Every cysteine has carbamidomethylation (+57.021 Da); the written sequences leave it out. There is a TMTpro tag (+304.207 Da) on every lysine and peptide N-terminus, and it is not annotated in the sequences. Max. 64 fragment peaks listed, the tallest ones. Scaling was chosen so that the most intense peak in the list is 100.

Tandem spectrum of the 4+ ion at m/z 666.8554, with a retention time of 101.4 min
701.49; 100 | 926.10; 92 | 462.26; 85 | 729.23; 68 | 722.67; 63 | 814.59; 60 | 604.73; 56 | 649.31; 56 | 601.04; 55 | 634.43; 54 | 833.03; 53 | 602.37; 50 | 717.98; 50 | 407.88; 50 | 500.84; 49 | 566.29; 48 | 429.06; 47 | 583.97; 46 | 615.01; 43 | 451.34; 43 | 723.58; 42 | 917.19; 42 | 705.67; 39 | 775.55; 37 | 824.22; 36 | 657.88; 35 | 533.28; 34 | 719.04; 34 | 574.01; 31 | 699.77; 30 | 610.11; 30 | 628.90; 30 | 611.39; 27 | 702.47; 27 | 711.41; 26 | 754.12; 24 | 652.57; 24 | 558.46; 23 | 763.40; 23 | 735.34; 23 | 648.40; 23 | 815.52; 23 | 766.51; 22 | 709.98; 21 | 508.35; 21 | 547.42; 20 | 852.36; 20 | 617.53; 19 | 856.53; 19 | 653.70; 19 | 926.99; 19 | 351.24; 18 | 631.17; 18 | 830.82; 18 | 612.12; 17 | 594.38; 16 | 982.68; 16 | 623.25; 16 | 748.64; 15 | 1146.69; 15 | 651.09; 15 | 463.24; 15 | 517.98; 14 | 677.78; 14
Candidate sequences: {"ALLVLWDINTQSNEETAGMVR": 0.99}
Modified residues: only the fixed ones | Monoisotopic mass: 2663.3913 Da | Explained intensity: 37% | Cleavages seen: 11 of 20 | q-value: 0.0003 | Source protein: Retinol dehydrogenase 10 (RDH10, Q8IZV5) | Taxon: Homo sapiens | Precursor neutral mass: 2663.392 Da | Residues whose order the peaks leave open: A1-L3, I8-T10, S12-E14, G18-R21
What each peak is:
462.26 → y4
463.24 → y4 M+1
533.28 → y5
547.42 → y10(2+)
602.37 → b3
611.39 → y11(2+)
634.43 → y6
701.49 → b4
702.47 → b4 M+1
709.98 → y13-H2O(2+)
722.67 → b10(2+)
763.40 → y7
766.51 → y14-H2O(2+)
775.55 → y14(2+)
814.59 → b5
815.52 → b5 M+1
833.03 → y15(2+)
926.10 → y16(2+)
982.68 → b6-H2O or y17(2+)

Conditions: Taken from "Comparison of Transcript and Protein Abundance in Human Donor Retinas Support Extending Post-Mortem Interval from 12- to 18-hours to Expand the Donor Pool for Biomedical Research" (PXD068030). organism=Homo sapiens. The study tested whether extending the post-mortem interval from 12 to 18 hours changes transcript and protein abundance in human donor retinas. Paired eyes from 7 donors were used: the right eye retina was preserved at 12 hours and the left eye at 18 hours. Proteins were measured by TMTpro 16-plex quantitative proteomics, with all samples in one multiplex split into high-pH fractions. The sample: material: retina (macular punch inferior to fovea); mixed in multiplex: post-mortem interval 12 h and 18 h, 7 donors; fraction: high pH fraction 32% acetonitrile. The proteins had been digested by trypsin. The spectra come from Orbitrap Eclipse, and fragmentation was by CID. Low-resolution MS/MS; allow 0.5 m/z on fragment masses.